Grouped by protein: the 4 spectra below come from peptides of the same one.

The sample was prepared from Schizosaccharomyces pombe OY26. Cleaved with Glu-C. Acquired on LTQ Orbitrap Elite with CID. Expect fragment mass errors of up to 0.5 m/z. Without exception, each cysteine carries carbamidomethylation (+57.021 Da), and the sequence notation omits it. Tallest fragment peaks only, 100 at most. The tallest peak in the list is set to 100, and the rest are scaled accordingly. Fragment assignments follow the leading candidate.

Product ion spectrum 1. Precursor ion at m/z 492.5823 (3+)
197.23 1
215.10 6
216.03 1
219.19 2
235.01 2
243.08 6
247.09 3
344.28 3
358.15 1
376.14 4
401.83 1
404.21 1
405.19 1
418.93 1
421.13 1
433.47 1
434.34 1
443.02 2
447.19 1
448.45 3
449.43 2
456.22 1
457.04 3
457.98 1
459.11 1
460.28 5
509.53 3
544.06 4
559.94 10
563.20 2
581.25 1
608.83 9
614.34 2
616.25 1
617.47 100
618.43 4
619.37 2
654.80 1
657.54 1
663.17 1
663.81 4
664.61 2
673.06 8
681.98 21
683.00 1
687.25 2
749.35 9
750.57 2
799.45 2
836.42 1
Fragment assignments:
- y(6)^2+, 344.28
- y(9)^2+, 509.53
- y(10)^2+, 559.94
- y(11)^2+, 617.47
- y(12)^2+, 681.98
- b(2), 243.08
- a(2), 215.10
Possible sequences: {"LEDTNTDALRKAE": "99%"}

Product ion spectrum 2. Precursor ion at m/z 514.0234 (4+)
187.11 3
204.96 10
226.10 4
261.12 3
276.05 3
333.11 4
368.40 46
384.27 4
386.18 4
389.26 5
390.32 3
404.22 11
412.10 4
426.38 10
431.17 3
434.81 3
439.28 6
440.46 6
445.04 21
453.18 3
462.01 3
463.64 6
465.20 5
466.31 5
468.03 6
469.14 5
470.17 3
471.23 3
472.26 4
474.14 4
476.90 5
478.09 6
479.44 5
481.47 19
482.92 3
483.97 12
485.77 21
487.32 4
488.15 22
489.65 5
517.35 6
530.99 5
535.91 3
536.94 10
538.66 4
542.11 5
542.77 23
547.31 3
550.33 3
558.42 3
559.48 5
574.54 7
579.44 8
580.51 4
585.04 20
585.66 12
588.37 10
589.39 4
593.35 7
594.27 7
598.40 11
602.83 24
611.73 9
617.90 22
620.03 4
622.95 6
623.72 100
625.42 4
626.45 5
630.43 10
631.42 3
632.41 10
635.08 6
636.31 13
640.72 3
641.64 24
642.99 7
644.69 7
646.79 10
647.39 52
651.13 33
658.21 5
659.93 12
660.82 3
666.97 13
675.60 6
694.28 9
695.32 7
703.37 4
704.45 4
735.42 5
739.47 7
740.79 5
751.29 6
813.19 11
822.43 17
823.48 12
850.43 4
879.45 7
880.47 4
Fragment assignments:
- y(2), 261.12
- y(3), 389.26
- y(4), 517.35
- y(5), 588.37
- y(6), 735.42
- y(6)^2+, 368.40
- y(7), 850.43
- y(10)^2+, 611.73
- y(13)^2+, 813.19
- y(15)^3+, 623.72
- y(16)^3+, 647.39
- b(11)^2+, 659.93
- b(16)^3+, 636.31
- b(11)-H2O^2+, 651.13
- y(5) M+1, 589.39
Possible sequences: {"NADKFKQQDKDFAKKLE": "99%"}

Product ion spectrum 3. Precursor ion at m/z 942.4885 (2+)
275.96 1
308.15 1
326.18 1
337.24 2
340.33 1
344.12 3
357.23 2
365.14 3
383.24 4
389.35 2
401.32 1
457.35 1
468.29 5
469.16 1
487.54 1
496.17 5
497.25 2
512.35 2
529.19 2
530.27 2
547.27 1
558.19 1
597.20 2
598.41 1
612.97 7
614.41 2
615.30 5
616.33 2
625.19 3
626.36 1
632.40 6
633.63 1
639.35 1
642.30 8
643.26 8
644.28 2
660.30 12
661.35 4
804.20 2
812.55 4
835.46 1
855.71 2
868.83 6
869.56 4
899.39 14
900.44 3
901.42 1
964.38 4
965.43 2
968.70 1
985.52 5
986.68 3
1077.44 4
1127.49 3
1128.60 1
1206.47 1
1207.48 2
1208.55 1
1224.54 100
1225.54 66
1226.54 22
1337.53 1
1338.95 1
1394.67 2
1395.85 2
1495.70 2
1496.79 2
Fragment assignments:
- y(8), 899.39
- y(10), 1127.49
- y(11), 1224.54
- y(11)^2+, 612.97
- y(14), 1495.70
- b(6), 660.30
- b(9), 985.52
- b(15)^2+, 812.55
- y(11)-NH3, 1207.48
- b(5)-H2O, 529.19
- b(5)-NH3, 530.27
- b(6)-H2O, 642.30
- a(6), 632.40
- b(6) M+1, 661.35
- y(8) M+1, 900.44
- b(9) M+1, 986.68
- y(10) M+1, 1128.60
- y(11)-NH3 M+1, 1208.55
- y(11) M+1, 1225.54
- y(14) M+1, 1496.79
Possible sequences: {"FQLTGIPPMPRGQAELE": "99%"}

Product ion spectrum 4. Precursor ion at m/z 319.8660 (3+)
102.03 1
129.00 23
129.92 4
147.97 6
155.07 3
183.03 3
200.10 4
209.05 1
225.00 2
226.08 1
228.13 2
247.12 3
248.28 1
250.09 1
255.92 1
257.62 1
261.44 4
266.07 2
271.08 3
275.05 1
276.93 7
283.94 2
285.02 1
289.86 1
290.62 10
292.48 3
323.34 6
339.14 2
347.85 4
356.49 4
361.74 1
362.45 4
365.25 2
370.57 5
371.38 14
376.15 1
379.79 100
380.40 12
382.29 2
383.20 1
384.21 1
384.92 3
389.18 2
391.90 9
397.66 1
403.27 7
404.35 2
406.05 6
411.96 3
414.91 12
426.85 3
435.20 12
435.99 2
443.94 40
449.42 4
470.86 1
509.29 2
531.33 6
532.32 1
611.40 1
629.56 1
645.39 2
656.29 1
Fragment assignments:
- y(1), 147.97
- y(2), 247.12
- y(3), 403.27
- y(4), 531.33
- y(5), 645.39
- y(5)^2+, 323.34
- y(6)^2+, 379.79
- y(7)^2+, 443.94
- b(2), 200.10
- b(2)-NH3, 183.03
- y(7)-NH3^2+ or y(7)-H2O^2+, 435.20
- y(3) M+1, 404.35
- y(4) M+1, 532.32
Possible sequences: {"AKLNKRVE": "99%"}

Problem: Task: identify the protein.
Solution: Ribosome-associated molecular chaperone sks2 (sks2, Q10284).

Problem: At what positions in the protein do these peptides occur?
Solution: AKLNKRVE (135-142), FQLTGIPPMPRGQAELE (462-478), NADKFKQQDKDFAKKLE (524-540), LEDTNTDALRKAE (586-598).

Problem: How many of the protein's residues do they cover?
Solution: Residues covered: 55; residues in the protein: 613; coverage: 9%.